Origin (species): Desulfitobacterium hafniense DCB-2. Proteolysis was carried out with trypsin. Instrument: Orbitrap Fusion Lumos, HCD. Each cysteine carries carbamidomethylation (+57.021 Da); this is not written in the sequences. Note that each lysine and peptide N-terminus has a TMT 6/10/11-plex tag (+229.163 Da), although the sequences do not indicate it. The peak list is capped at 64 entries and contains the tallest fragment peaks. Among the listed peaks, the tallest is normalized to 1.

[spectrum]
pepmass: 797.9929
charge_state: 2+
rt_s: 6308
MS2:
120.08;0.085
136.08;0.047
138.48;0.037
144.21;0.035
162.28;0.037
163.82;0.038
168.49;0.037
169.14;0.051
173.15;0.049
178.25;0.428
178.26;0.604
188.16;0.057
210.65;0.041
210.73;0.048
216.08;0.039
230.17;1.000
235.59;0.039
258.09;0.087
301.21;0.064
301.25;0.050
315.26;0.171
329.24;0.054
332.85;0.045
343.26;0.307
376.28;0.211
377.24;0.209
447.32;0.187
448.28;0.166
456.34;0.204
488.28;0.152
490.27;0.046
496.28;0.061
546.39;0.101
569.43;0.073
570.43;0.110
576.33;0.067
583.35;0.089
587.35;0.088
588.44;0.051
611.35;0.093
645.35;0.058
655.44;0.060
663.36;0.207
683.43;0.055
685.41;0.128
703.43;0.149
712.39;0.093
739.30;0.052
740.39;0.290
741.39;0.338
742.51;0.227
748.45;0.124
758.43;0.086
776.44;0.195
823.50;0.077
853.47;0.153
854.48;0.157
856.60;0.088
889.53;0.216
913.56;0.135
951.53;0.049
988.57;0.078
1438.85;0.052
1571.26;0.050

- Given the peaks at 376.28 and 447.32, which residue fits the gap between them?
  The observed gap, 71.04, agrees with the residue mass of alanine (A), 71.04.

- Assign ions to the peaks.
  y1 at 376.28; y2 at 447.32; y3 at 546.39; y5 at 742.51; b1 at 377.24; b2 at 448.28; b3 at 611.35; b4 at 740.39; b5 at 853.47; a3 at 583.35; a4 at 712.39; imm(F) at 120.08; imm(Y) at 136.08; whole tag at 230.17; b5 M+1 at 854.48

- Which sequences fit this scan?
  FAYELPVVAK (confidence 0.99)

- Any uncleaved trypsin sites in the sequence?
  No site was missed.

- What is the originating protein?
  Transcriptional regulator, TetR family (Dhaf_2000, B8FRC2), residues 148 to 157.

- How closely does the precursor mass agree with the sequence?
  The computed m/z is 797.9841; the error is therefore +11.1 ppm.